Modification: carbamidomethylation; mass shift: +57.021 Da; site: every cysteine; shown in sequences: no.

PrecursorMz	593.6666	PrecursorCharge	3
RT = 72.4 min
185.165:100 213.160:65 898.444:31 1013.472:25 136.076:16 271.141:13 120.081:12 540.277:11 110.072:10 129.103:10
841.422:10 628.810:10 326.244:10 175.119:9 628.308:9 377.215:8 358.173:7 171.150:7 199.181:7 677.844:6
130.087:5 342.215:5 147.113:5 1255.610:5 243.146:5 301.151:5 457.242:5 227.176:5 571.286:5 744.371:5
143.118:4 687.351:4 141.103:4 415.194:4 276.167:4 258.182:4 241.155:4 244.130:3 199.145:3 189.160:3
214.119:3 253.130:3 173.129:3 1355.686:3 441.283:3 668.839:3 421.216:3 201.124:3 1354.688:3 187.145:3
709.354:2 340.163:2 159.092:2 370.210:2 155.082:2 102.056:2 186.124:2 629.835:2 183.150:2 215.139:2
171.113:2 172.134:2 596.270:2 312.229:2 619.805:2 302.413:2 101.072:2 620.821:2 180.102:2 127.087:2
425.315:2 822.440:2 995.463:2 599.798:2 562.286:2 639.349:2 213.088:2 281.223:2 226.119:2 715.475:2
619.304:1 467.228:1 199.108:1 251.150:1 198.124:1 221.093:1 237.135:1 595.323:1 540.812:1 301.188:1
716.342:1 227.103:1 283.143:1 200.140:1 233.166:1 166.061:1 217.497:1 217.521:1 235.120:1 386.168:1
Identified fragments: imm(F) (120.08), int GP-CO (127.09), imm(Y) (136.08), int GP (155.08), int VV-CO (171.15), y1+ (175.12), a2+ (185.17), int VV (199.15), int II-CO (199.18), b2+ (213.16), int II (227.18), y2+ (276.17), int IVV (312.23), b3+ (326.24), int VK(+114.04) (342.22), int K(+114.04)D (358.17), y3+ (377.22), int K(+114.04)DG (415.19), y7++ (421.22), b4+ (425.32), b7++ (441.28), int VK(+114.04)D (457.24), y4+ (540.28), y10-H2O++ (619.30), y10-H2O++ isotope (619.81), y10++ (628.31), y10++ isotope (628.81), y11-H2O++ (668.84), y11++ (677.84), y5+ (687.35), y6+ (744.37), y7+ (841.42), y8+ (898.44), y9-H2O+ (995.46), y9+ (1013.47), y10+ (1255.61), y11+ (1354.69), y11+ isotope (1355.69)
Top hit: VIIVVK(+114.04)DGPGFYTTR (confidence 99%)
Modifications: a diglycine remnant of ubiquitin on K6
Chemical formula: C82H131N21O23
Calculated monoisotopic mass: 1777.9727 Da
Matched intensity: 71%
Bond coverage: 13 of 14
Protein: Trifunctional enzyme subunit alpha, mitochondrial (HADHA, P40939)
Position in protein: 535-549

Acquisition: Sample from Homo sapiens. The study develops a data-independent acquisition workflow for antibody-enriched diGly (ubiquitin remnant) peptides and applies it to TNF signaling and the circadian ubiquitinome in human cell lines. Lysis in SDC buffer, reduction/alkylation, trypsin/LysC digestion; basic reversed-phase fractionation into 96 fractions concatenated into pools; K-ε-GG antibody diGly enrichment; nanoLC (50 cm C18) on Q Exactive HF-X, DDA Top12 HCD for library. The sample: strain: U2OS; material: cells; treatment: MG132 (proteasome inhibitor); dose: 10 µM; time: 4 h; medium: DMEM with 10% fetal bovine serum; extract: diGly (K-ε-GG) antibody enrichment; fraction: pool P1. Proteolysis was carried out with trypsin. Fragmentation type: HCD.